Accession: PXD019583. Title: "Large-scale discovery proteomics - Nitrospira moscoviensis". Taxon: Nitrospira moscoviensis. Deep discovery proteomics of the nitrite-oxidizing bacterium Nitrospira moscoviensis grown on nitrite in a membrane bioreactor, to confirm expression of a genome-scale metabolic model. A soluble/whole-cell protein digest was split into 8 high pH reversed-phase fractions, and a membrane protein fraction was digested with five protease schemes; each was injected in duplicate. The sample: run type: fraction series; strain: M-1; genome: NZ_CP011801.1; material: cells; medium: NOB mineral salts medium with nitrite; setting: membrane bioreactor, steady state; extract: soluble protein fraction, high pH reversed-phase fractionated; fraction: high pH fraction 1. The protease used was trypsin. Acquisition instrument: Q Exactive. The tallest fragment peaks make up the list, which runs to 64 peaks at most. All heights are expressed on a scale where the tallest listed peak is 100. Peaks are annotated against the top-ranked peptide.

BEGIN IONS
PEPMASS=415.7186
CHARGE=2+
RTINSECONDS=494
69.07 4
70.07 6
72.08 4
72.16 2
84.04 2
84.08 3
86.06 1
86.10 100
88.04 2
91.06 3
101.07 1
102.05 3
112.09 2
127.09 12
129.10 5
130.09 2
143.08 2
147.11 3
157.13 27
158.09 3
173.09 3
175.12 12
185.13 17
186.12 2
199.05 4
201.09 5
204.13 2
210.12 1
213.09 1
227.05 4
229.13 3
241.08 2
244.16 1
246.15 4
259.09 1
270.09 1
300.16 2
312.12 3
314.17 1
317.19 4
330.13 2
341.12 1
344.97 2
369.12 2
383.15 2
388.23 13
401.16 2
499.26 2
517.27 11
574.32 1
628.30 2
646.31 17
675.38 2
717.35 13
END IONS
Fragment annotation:
175.12	y1
246.15	y2
317.19	y3
388.23	y4
517.27	y5
646.31	y6
717.35	y7
185.13	b2
314.17	b3
158.09	y1-NH3
229.13	y2-NH3
300.16	y3-NH3
499.26	y5-H2O
628.30	y6-H2O
157.13	a2
143.08	internal AA
173.09	internal AE-CO
201.09	internal AE
241.08	internal EE-H2O
259.09	internal EE
312.12	internal AEE-H2O
330.13	internal AEE
401.16	internal AEEA
84.04	imm(E-H2O)
86.10	imm(L/I)
102.05	imm(E)
112.09	imm(R-NH3)
Suggested sequence: IAEEAAAR
Estimated probability: 99%
Other possibilities: none found
Elemental formula: C34H59N11O13; Monoisotopic mass: 829.4294 Da; Precursor error: -8.1 ppm; Share of listed intensity explained: 77%; Bonds covered: 7 of 7; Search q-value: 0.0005; Taxon: Nitrospira moscoviensis; Neutral mass: 829.423 Da